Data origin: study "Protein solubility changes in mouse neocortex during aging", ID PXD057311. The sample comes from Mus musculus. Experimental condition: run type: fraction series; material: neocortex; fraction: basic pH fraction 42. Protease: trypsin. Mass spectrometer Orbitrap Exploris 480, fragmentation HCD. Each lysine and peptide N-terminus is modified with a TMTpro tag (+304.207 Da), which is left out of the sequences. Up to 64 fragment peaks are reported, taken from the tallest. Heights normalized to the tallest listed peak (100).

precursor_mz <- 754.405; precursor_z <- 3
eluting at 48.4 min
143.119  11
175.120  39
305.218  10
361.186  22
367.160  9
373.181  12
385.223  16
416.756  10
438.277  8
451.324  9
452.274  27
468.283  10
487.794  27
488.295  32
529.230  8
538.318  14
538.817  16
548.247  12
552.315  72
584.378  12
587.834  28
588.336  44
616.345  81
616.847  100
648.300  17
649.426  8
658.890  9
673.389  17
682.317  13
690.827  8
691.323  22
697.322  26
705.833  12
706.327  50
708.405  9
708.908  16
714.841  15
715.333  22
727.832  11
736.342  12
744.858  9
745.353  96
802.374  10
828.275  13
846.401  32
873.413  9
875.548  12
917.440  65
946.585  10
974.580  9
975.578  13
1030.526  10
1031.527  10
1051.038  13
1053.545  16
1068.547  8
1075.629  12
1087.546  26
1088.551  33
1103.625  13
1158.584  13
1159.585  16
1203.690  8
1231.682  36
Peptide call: RAAAASAAEAGIATPGTEGER
Posterior probability: 0.99
Modifications: only the fixed ones; Formula: C87[13C]7H158N28[15N]2O34; Matched intensity: 63%; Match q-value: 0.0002
Interpreted peaks:
mz,ion
175.120,y1 +R
361.186,y3 +GE
648.300,y6 +GTE
745.353,y7 +P
373.181,y7^2
846.401,y8 +T
917.440,y9 +A
1030.526,y10 +I
1087.546,y11 +G
1158.584,y12 +A
416.756,b6^2
452.274,b7^2 +A
974.580,b8 +A
487.794,b8^2
1103.625,b9 +E
552.315,b9^2
587.834,b10^2 +A
1231.682,b11 +G
616.345,b11^2
708.405,b13^2 +IA
946.585,a8
1075.629,a9
1203.690,a11
305.218,intact tag
488.295,b8^2 13C
616.847,b11^2 13C
1031.527,y10 13C
1088.551,y11 13C
1159.585,y12 13C